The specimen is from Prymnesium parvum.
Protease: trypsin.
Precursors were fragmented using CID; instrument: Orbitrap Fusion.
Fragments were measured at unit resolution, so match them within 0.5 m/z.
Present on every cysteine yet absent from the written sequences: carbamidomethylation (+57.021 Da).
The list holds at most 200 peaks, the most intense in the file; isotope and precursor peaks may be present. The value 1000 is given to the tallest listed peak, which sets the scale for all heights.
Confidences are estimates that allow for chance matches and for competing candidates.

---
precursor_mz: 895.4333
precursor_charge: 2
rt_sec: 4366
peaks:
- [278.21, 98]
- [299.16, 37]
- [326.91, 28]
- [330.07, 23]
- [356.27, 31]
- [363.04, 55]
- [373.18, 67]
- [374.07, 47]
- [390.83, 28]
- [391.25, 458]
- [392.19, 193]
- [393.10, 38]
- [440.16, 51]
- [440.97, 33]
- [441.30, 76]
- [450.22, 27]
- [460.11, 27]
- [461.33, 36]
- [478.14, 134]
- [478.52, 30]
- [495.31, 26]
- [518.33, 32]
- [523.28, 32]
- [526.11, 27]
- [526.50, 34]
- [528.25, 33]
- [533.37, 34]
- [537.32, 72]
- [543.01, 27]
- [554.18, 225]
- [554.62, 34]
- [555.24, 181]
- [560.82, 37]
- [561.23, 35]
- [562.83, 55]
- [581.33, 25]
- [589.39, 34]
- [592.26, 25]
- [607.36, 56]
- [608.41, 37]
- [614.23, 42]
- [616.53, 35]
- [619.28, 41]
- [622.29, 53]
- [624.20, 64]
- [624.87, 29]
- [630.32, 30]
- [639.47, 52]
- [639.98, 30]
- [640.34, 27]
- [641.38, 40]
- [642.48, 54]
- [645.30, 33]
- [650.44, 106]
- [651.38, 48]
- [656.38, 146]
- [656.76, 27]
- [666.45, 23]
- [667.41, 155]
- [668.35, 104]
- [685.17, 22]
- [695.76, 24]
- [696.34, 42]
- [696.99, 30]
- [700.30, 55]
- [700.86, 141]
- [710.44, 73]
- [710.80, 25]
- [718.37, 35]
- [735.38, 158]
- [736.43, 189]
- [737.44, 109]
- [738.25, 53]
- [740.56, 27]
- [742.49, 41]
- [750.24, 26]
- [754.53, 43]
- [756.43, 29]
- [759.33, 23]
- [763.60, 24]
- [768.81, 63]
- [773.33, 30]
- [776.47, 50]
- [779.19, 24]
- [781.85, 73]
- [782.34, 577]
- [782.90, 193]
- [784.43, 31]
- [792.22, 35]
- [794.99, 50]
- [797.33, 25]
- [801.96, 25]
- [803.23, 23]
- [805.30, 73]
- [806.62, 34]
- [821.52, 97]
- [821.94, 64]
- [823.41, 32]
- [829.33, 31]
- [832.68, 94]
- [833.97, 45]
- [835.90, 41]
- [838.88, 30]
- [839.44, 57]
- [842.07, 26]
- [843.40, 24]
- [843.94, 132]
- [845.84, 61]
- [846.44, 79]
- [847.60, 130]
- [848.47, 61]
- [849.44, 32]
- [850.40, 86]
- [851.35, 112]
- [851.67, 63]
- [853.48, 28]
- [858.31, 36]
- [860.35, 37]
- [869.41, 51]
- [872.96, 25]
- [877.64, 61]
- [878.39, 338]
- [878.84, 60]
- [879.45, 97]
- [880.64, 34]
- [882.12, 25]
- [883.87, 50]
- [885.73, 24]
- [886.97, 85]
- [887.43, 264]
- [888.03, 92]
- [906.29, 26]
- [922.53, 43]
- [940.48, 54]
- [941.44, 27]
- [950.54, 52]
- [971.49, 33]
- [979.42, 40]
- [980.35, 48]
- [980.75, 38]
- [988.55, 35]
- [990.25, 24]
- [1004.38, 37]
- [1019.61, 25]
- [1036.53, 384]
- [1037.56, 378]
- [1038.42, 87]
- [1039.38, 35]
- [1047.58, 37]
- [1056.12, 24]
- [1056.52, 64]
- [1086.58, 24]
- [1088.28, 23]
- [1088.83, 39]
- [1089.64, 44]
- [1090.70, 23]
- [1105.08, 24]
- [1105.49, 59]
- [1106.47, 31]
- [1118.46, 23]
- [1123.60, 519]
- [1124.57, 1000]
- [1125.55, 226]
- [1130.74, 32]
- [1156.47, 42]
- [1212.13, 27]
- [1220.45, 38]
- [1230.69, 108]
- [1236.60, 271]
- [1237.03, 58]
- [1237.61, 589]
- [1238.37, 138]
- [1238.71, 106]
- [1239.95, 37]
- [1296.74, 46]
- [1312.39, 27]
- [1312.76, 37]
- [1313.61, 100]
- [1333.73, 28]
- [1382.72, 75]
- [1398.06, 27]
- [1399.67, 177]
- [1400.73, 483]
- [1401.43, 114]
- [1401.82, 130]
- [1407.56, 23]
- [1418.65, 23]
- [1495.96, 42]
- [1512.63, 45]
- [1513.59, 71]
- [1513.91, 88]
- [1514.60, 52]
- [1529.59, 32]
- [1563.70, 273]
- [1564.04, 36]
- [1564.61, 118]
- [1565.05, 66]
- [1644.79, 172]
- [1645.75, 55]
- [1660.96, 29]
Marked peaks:
- 278.21: y2
- 478.14: y4
- 607.36: y5
- 735.38: y6
- 850.40: y7
- 1036.53: y9
- 1123.60: y10
- 1236.60: y11
- 782.34: y13++
- 554.18: b4
- 667.41: b5
- 940.48: b8
- 718.37: y6-NH3
- 1105.49: y10-H2O
- 537.32: b4-NH3
- 650.44: b5-NH3
- 736.43: b6-H2O
- 922.53: b8-H2O
- 391.25: y3 or b3
- 1399.67: y12 or b12
- 651.38: b5-NH3 isotope
- 941.44: b8 isotope
Best match: NIYYISGEDKESLMK
Reliability: 99%
Formula: C79H124N18O27S
Theoretical neutral mass: 1788.8604 Da
Precursor error: -4.7 ppm
Share of listed intensity explained: 24%
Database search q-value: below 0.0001
Taxon: Prymnesium parvum